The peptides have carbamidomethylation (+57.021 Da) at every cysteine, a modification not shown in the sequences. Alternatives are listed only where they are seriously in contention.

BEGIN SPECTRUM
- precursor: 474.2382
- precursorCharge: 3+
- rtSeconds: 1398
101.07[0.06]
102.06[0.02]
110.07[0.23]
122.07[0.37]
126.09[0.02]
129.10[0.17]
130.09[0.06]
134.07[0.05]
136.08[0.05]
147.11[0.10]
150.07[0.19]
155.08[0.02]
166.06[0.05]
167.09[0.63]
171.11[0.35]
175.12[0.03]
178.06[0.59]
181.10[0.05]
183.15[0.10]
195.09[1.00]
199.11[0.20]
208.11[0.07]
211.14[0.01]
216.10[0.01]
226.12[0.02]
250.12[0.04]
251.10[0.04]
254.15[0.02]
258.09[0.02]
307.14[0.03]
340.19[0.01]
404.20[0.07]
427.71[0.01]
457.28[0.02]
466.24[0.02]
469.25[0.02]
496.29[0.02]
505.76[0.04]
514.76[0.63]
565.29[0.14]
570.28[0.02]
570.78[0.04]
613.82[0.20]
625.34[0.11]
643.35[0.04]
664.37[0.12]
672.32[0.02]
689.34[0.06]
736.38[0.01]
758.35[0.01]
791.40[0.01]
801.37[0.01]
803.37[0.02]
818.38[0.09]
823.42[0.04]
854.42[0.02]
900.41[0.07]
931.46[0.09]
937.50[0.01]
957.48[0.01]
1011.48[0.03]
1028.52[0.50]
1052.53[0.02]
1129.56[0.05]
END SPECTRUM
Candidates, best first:
- GHPTPLEREPCK [confident, 99%]
Elemental formula: C60H97N19O19S; Backbone bonds with an ion: 9 of 11; Protein's organism: Homo sapiens; Precursor neutral mass: 1419.693 Da; Stretches of unproven order: G1-H2, R8-E9
Fragment annotation: 102.06 imm(E), 110.07 imm(H), 129.10 y1-H2O+, 130.09 y1-NH3+, 147.11 y1+, 167.09 a2+, 171.11 int. PT-CO, 181.10 int. PT-H2O, 183.15 int. PL-CO, 195.09 b2+, 199.11 int. PT, 211.14 int. PL, 258.09 int. PC, 307.14 y2+, 340.19 int. PLE, 404.20 y3+, 466.24 y7++, 496.29 int. PLER, 505.76 y8-H2O++, 514.76 y8++, 565.29 y9++, 613.82 y10++, 672.32 y5-NH3+, 689.34 y5+, 818.38 y6+, 931.46 y7+, 1011.48 y8-NH3+, 1028.52 y8+, 1129.56 y9+

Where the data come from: Organism of origin: Homo sapiens. Sample conditions: material: cells; genotype: EGFR Y998A; treatment: EGF; extract: EGFR immunoprecipitate; method: AP-MS, Q Exactive. Digestion: trypsin. Tandem mass spectra were obtained by HCD.